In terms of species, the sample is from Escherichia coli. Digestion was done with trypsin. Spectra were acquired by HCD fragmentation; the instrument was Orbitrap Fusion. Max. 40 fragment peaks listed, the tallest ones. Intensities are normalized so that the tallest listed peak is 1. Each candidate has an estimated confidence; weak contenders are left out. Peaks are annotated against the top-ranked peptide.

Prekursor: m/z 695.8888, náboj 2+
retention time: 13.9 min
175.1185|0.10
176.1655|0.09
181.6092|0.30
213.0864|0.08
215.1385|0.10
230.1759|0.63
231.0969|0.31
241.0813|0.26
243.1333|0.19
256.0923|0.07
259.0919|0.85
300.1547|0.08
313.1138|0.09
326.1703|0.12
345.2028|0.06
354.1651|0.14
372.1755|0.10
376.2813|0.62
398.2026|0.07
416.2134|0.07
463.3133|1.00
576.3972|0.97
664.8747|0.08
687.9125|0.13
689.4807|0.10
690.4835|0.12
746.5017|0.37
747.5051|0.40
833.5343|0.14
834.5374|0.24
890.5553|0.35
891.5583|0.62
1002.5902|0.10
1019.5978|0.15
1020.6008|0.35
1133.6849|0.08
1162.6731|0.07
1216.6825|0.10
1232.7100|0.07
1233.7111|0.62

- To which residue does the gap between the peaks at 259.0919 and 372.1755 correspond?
  Measured gap 113.0836 versus residue mass 113.0841: a match to leucine or isoleucine (L/I).

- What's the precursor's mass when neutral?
  The m/z less the proton mass (1.00728), all multiplied by 2, is 1389.763 Da.

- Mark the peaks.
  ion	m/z
internal EI-CO	215.14
a2	231.10
b2-H2O	241.08
internal EI	243.13
b2	259.09
internal IEG	300.15
b3-H2O	354.17
b3	372.18
y1	376.28
y2	463.31
y3	576.40
y4	689.48
y5	746.50
y6	833.53
y7	890.56
y8	1019.60

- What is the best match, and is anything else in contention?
  EEIEGSGILSK(tmt) [0.99]